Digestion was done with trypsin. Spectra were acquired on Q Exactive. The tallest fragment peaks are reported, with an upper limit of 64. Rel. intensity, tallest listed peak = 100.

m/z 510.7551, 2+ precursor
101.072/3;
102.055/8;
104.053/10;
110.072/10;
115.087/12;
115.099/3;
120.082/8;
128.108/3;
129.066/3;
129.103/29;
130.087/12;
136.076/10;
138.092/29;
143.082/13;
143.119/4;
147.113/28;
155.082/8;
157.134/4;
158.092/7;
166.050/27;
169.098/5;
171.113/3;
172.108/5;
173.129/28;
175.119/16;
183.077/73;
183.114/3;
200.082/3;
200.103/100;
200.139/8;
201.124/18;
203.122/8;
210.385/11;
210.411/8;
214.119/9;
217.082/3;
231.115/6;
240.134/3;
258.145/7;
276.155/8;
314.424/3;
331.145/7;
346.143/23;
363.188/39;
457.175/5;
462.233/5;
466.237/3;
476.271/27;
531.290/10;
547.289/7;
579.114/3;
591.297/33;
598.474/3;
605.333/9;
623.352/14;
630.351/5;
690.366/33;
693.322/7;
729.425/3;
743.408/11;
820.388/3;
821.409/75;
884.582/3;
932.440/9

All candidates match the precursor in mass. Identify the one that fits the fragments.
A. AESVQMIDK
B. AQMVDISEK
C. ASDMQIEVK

AQMVDISEK, labeled B. Counting the matched b and y ions gives 1 for A, 9 for B and 1 for C.

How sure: almost certain, 99%
Peak annotations: 101.072 Imm-Q | 102.055 Imm-E | 104.053 Imm-M | 129.103 y1-H2O+ | 130.087 y1-NH3+ | 147.113 y1+ | 172.108 a2+ | 173.129 int. IS-CO | 183.077 b2-NH3+ | 183.114 int. IS-H2O | 200.103 b2+ | 201.124 int. IS | 203.122 int. MV-CO | 217.082 int. SE | 231.115 int. MV | 258.145 y2-H2O+ | 276.155 y2+ | 331.145 b3+ | 346.143 int. MVD | 363.188 y3+ | 466.237 y8-H2O++ | 476.271 y4+ | 591.297 y5+ | 690.366 y6+ | 821.409 y7+ | 932.440 y8-NH3+